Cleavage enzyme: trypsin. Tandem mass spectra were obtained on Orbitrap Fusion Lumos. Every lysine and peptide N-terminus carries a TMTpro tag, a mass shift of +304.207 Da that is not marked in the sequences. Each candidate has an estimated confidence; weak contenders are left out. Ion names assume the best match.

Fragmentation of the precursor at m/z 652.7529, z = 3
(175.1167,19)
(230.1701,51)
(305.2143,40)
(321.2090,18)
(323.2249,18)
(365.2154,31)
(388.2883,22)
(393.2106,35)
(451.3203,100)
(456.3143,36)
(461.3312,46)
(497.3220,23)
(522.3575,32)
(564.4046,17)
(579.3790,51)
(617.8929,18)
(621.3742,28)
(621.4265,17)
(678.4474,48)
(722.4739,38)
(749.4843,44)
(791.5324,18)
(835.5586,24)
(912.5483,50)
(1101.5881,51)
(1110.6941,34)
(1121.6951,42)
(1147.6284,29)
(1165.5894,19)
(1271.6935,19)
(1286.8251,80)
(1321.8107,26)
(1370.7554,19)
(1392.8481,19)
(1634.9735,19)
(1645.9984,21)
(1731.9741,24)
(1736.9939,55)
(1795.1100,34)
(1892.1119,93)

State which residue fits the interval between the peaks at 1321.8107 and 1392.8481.
A residue mass of 71.0371, that of alanine (A), matches the observed gap of 71.0374.

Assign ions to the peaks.
451.3203: y1 +K, 564.4046: y2 +L, 722.4739: y4 +SA, 835.5586: y5 +L, 497.3220: b3^2+ +KQQ, 1121.6951: b4 +Q, 617.8929: b5^2+ +L, 1321.8107: b6 +S, 1392.8481: b7 +A, 305.2143: intact tag

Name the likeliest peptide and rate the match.
1. KQQQLSALK | 99%

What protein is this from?
Myosin-10 (Myh10, Q61879), residues 809 to 817.